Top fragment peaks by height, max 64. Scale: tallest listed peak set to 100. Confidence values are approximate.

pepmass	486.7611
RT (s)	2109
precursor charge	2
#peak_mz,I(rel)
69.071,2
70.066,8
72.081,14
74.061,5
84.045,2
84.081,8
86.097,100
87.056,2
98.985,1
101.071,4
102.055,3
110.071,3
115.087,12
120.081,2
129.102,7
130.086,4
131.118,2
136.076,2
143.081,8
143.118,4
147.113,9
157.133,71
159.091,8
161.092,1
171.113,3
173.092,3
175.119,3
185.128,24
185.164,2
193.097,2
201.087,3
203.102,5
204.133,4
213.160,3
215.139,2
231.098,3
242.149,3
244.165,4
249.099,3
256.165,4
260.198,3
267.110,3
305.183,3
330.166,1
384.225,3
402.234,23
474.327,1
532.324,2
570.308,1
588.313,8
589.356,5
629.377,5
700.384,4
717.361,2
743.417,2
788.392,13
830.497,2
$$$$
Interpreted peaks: 147.113 y1, 204.133 y2, 305.183 y3, 402.234 y4, 588.313 y5, 717.361 y6, 788.392 y7, 185.128 b2, 256.165 b3, 129.102 y1-H2O, 130.086 y1-NH3, 384.225 y4-H2O, 570.308 y5-H2O, 157.133 a2, 173.092 int(AE-CO), 201.087 int(AE), 70.066 P immonium, 74.061 T immonium, 84.045 E-H2O immonium, 84.081 K-NH3 immonium, 86.097 L/I immonium, 102.055 E immonium, 159.091 W immonium
Top hit: AIAEWPTGK
Match probability: 99%
Calculated monoisotopic mass: 971.5076 Da; Matched intensity: 73%; Cleavages seen: 7 of 8; From protein: Type I restriction enzyme EcoKI endonuclease subunit (hsdR, P08956); Residues: 280-288; Taxon: Escherichia coli; Neutral mass: 971.508 Da; Residues whose order the peaks leave open: A1-I2

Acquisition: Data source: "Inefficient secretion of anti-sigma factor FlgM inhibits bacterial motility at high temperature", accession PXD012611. Organism of origin: Escherichia coli. Experimental condition: run type: fraction series; material: cells; pool: peptides of all growth temperatures (37°C and 42°C); extract: high pH reversed-phase peptide fraction. Proteins were proteolysed with trypsin. MS instrument: Q Exactive.